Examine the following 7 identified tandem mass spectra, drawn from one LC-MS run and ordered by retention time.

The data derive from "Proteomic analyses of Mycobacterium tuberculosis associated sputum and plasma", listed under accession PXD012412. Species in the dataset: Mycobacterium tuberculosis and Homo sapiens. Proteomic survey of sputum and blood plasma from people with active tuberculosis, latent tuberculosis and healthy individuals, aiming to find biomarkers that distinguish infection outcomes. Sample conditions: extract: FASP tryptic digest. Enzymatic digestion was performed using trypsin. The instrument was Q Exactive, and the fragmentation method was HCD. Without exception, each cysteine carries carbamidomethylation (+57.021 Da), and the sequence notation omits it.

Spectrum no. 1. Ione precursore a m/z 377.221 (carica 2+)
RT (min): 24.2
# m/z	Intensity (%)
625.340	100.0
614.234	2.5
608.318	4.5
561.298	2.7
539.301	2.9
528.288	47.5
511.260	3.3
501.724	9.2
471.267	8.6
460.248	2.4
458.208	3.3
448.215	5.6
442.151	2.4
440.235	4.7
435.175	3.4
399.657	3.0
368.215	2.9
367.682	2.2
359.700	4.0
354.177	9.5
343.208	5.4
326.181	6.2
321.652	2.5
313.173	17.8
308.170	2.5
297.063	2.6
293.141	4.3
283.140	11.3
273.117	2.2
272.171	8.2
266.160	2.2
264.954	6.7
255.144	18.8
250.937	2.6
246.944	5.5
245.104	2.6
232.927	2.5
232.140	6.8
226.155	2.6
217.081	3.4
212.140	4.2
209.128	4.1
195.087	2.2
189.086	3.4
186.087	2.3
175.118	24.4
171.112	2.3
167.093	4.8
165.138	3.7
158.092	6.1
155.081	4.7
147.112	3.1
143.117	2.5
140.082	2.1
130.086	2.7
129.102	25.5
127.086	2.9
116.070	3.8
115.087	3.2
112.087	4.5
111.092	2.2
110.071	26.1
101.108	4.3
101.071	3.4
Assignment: KPGAQPR
P(correct): 90%
Other contenders: KPGQAPR - 10%
The order of two neighbouring residues is in doubt.
PTMs: none | Explained intensity: 57% | Species: Homo sapiens
Matched peaks (best match):
| m/z | ion |
|---|---|
| 175.12 | y1 |
| 272.17 | y2 |
| 471.27 | y4 |
| 528.29 | y5 |
| 625.34 | y6 |
| 313.17 | y6^2+ |
| 226.16 | b2 |
| 158.09 | y1-NH3 |
| 255.14 | y2-NH3 |
| 511.26 | y5-NH3 |
| 608.32 | y6-NH3 |
| 209.13 | b2-NH3 |
| 101.11 | a1 |
| 368.22 | p-H2O^2+ |
| 127.09 | internal PG-CO |
| 155.08 | internal PG |
| 354.18 | internal PGAQ |
| 101.07 | immonium Q |
| 112.09 | immonium R-NH3 |

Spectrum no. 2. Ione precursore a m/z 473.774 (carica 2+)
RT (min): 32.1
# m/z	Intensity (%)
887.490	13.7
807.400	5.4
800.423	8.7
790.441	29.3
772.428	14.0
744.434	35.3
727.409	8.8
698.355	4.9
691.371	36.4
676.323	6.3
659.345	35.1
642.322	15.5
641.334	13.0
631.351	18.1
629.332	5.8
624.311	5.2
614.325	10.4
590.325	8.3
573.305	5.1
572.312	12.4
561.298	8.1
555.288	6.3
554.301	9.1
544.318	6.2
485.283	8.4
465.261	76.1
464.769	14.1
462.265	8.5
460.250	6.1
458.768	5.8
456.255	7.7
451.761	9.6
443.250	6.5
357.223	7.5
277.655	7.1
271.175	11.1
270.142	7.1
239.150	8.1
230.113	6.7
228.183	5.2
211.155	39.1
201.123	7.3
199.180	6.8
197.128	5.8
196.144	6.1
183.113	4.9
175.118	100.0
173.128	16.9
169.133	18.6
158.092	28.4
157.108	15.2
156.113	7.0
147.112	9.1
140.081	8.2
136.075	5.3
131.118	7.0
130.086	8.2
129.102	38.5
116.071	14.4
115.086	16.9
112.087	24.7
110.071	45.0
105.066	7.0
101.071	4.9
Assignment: RGALSSSLR
P(correct): 99%
PTMs: none | Explained intensity: 54% | Species: Homo sapiens
Matched peaks:
| m/z | ion |
|---|---|
| 175.12 | y1 |
| 462.27 | y4 |
| 790.44 | y8 |
| 485.28 | b5 |
| 572.31 | b6 |
| 659.35 | b7 |
| 772.43 | b8 |
| 157.11 | y1-H2O |
| 158.09 | y1-NH3 |
| 271.18 | y2-NH3 |
| 357.22 | y3-H2O |
| 554.30 | b6-H2O |
| 555.29 | b6-NH3 |
| 277.66 | b6-H2O^2+ |
| 641.33 | b7-H2O |
| 642.32 | b7-NH3 |
| 544.32 | a6 |
| 631.35 | a7 |
| 744.43 | a8 |
| 464.77 | p-H2O^2+ |
| 465.26 | p-NH3^2+ |
| 173.13 | internal LS-CO |
| 183.11 | internal LS-H2O |
| 201.12 | internal LS |
| 112.09 | immonium R-NH3 |

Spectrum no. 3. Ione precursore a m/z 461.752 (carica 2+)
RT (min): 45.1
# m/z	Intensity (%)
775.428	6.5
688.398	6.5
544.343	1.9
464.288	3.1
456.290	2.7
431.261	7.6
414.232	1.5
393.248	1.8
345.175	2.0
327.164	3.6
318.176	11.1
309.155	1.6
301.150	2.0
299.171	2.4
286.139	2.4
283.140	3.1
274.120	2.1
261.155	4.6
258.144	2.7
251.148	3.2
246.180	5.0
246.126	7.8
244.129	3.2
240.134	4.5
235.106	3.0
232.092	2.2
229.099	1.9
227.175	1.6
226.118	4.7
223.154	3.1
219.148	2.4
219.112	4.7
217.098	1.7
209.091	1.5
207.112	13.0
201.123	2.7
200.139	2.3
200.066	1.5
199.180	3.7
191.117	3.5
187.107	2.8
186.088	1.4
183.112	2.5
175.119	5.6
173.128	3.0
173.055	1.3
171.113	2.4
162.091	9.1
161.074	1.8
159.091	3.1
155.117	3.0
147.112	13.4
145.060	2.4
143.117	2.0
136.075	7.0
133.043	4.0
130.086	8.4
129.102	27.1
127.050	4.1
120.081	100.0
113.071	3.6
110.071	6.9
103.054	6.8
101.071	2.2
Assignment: FSGSLIGNK
P(correct): 95%
PTMs: none | Explained intensity: 67%
Matched peaks:
| m/z | ion |
|---|---|
| 147.11 | y1 |
| 261.16 | y2 |
| 318.18 | y3 |
| 431.26 | y4 |
| 544.34 | y5 |
| 688.40 | y7 |
| 775.43 | y8 |
| 235.11 | b2 |
| 129.10 | y1-H2O |
| 130.09 | y1-NH3 |
| 244.13 | y2-NH3 |
| 301.15 | y3-NH3 |
| 414.23 | y4-NH3 |
| 217.10 | b2-H2O |
| 274.12 | b3-H2O |
| 207.11 | a2 |
| 127.05 | internal SG-H2O |
| 143.12 | internal IG-CO |
| 145.06 | internal SG |
| 171.11 | internal IG |
| 173.13 | internal SL-CO |
| 183.11 | internal SL-H2O |
| 199.18 | internal LI-CO |
| 201.12 | internal SL |
| 227.18 | internal LI |
| 232.09 | internal SGS |
| 240.13 | internal GSL-H2O |
| 258.14 | internal GSL |
| 345.18 | internal SGSL |
| 120.08 | immonium F |

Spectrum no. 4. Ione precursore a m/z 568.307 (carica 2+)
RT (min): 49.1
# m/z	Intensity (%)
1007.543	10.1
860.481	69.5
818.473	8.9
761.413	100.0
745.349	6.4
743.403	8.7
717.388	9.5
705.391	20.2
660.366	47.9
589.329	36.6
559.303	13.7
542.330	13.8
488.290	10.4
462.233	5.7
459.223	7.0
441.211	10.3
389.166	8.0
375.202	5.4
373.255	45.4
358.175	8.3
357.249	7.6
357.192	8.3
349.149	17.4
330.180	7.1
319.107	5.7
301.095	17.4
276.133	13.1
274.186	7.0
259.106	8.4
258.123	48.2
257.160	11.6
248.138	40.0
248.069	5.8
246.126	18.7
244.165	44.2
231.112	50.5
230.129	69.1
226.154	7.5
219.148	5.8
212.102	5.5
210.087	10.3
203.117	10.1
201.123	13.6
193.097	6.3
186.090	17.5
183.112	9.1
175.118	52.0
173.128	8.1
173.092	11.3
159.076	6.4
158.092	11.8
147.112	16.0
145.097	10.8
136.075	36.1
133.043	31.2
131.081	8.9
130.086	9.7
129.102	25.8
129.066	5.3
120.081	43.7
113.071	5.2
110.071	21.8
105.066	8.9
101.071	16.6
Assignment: QFVTATDVVR
P(correct): 99%
PTMs: none | Explained intensity: 55% | Species: Homo sapiens
Matched peaks:
| m/z | ion |
|---|---|
| 175.12 | y1 |
| 274.19 | y2 |
| 373.26 | y3 |
| 589.33 | y5 |
| 660.37 | y6 |
| 761.41 | y7 |
| 860.48 | y8 |
| 1007.54 | y9 |
| 276.13 | b2 |
| 375.20 | b3 |
| 158.09 | y1-NH3 |
| 257.16 | y2-NH3 |
| 743.40 | y7-H2O |
| 258.12 | b2-H2O |
| 259.11 | b2-NH3 |
| 357.19 | b3-H2O |
| 358.18 | b3-NH3 |
| 459.22 | b4-NH3 |
| 745.35 | b7-H2O |
| 101.07 | a1 |
| 248.14 | a2 |
| 559.30 | p-H2O^2+ |
| 145.10 | internal TA-CO |
| 173.09 | internal TA |
| 173.13 | internal VT-CO |
| 183.11 | internal VT-H2O |
| 201.12 | internal VT |
| 389.17 | internal TATD |
| 120.08 | immonium F |
Apparently also in the isolation window: ASCLYGQLPK (2+, m/z 568.79): y1 147.11, b2 159.08, y2 244.17, b3 319.11, y3 357.25, y5 542.33, y6 705.39, y7 818.47

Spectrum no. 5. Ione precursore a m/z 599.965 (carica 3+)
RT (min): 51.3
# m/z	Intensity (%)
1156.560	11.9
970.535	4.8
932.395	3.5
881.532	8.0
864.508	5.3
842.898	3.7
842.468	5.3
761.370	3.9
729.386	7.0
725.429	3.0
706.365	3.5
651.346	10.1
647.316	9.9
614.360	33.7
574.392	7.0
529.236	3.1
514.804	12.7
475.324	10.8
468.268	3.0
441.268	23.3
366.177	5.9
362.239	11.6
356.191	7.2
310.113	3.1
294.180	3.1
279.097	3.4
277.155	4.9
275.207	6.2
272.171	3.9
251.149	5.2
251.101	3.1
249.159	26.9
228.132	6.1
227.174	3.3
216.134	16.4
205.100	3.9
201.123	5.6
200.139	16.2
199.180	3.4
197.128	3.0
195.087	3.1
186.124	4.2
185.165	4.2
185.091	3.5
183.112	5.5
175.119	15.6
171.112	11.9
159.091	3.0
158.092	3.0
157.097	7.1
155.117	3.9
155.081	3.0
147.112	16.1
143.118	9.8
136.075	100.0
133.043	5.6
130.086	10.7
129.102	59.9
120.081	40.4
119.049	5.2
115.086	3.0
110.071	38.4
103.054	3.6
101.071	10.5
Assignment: LYDLHGDCSYVLSKK
P(correct): 99%
PTMs: only the fixed ones | Explained intensity: 49% | Species: Homo sapiens
Matched peaks:
| m/z | ion |
|---|---|
| 147.11 | y1 |
| 275.21 | y2 |
| 362.24 | y3 |
| 475.32 | y4 |
| 574.39 | y5 |
| 1156.56 | y10 |
| 647.32 | y11^2+ |
| 761.37 | y13^2+ |
| 842.90 | y14^2+ |
| 277.16 | b2 |
| 129.10 | y1-H2O |
| 130.09 | y1-NH3 |
| 249.16 | a2 |
| 310.11 | internal HGD |
| 366.18 | internal DLH |
| 529.24 | internal YDLH |
| 110.07 | immonium H |
| 133.04 | immonium C(cam) |
| 136.08 | immonium Y |

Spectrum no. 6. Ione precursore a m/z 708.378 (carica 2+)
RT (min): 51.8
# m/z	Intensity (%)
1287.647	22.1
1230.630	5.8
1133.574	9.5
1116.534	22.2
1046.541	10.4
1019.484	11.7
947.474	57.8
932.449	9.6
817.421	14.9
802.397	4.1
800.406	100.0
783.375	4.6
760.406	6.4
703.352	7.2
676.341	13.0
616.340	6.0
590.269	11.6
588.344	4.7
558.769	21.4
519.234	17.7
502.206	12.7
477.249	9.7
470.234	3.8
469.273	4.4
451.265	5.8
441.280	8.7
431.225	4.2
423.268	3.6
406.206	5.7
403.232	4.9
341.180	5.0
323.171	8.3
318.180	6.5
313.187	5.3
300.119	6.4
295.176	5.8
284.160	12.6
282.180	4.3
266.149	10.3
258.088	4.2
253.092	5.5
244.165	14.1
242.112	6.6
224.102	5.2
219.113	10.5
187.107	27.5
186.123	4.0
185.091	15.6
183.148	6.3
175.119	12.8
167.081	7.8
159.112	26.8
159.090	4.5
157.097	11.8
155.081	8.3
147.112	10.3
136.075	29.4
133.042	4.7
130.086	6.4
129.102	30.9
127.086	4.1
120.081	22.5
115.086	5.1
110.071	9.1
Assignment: KPSREDLRCVR
P(correct): 90%
PTMs: only the fixed ones | Explained intensity: 27%
Matched peaks:
| m/z | ion |
|---|---|
| 175.12 | y1 |
| 947.47 | y7 |
| 1287.65 | y10 |
| 313.19 | b3 |
| 800.41 | y6-H2O |
| 295.18 | b3-H2O |
| 470.23 | internal PSRE |
| 133.04 | immonium C(cam) |

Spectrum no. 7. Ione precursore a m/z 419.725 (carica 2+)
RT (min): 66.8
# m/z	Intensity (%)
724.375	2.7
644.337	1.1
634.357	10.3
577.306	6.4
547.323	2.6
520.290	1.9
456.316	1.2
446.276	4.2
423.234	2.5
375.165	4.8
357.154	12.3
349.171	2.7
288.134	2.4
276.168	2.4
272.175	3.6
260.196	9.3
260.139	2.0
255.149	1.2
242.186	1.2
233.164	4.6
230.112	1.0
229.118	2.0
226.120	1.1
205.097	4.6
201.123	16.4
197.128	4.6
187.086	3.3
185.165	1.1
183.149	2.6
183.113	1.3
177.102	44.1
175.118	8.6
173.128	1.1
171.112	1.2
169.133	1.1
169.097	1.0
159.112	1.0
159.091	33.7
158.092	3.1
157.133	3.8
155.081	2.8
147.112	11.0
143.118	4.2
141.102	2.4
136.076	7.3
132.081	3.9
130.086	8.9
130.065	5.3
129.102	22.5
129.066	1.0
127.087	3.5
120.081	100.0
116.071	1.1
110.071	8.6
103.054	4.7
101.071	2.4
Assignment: GFSTWLK
P(correct): 99%
PTMs: none | Explained intensity: 65% | Species: Homo sapiens
Matched peaks:
| m/z | ion |
|---|---|
| 147.11 | y1 |
| 260.20 | y2 |
| 446.28 | y3 |
| 547.32 | y4 |
| 634.36 | y5 |
| 205.10 | b2 |
| 129.10 | y1-H2O |
| 130.09 | y1-NH3 |
| 242.19 | y2-H2O |
| 187.09 | b2-H2O |
| 375.17 | b4-H2O |
| 177.10 | a2 |
| 260.14 | internal TW-CO |
| 288.13 | internal TW |
| 120.08 | immonium F |
| 159.09 | immonium W |